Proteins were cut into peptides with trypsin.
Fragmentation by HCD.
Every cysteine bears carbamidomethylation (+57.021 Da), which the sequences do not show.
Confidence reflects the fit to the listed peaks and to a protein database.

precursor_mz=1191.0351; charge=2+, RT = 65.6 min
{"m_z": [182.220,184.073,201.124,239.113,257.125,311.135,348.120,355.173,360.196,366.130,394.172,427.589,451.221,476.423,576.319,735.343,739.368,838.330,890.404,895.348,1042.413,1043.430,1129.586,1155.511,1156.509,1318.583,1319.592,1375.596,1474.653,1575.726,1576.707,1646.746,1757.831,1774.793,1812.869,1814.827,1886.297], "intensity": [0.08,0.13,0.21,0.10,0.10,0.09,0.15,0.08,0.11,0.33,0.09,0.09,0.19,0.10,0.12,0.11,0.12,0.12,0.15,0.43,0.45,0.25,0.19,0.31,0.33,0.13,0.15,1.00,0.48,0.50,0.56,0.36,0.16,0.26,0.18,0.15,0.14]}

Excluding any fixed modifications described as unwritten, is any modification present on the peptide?
No, there is none to report.

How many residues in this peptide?
It has 21 residues.

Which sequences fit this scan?
YSDIQQATVGYLFGGTCCGQR (very strong)

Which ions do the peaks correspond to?
int(TV): 201.124
int(QQ): 257.125
b3-H2O+: 348.120
y3+: 360.196
b3+: 366.130
b6+: 735.343
y7+: 838.330
b8-NH3+: 890.404
y8+: 895.348
y9+: 1042.413
y10+: 1155.511
y10+ iso1: 1156.509
y11+: 1318.583
y11+ iso1: 1319.592
y12+: 1375.596
y13+: 1474.653
y14+: 1575.726
y15+: 1646.746
y16+: 1774.793